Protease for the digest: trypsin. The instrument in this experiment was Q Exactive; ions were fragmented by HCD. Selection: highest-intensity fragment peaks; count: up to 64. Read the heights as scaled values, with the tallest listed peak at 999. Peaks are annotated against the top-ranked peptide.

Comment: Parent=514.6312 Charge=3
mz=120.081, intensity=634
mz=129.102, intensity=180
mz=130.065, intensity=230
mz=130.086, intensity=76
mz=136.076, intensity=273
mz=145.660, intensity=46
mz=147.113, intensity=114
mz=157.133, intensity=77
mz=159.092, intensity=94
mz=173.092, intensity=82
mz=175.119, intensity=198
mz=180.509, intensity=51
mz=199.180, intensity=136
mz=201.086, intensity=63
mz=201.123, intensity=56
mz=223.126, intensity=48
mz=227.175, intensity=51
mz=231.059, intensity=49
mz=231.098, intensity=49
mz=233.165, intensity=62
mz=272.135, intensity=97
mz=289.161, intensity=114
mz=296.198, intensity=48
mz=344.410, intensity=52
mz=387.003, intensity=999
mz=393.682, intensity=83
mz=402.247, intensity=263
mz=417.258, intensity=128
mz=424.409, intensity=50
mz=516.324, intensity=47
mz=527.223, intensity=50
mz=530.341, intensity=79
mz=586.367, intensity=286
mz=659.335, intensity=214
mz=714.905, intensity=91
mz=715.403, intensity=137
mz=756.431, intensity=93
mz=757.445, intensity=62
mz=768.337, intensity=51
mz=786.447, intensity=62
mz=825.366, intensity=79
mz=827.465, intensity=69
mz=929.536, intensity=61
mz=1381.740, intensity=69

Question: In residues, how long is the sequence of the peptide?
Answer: Residues: 13.

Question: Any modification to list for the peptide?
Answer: Nope.

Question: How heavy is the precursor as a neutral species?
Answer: In daltons, 1540.872, from (m/z − 1.00728) × 3.

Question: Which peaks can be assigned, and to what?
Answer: 175.119 = y(1) +R, 289.161 = y(2) +N, 402.247 = y(3) +I, 586.367 = y(5) +AI, 715.403 = y(6) +E, 786.447 = y(7) +A, 714.905 = y(12)++, 417.258 = b(3) +IFR, 530.341 = b(4) +L, 756.431 = b(6) +PE, 827.465 = b(7) +A, 272.135 = y(2)-NH3, 233.165 = a(2), 120.081 = immonium F

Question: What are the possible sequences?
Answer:
1) IFRLPEAEAIINR (firm)

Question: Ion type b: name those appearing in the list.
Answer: b3, b4, b6 and b7.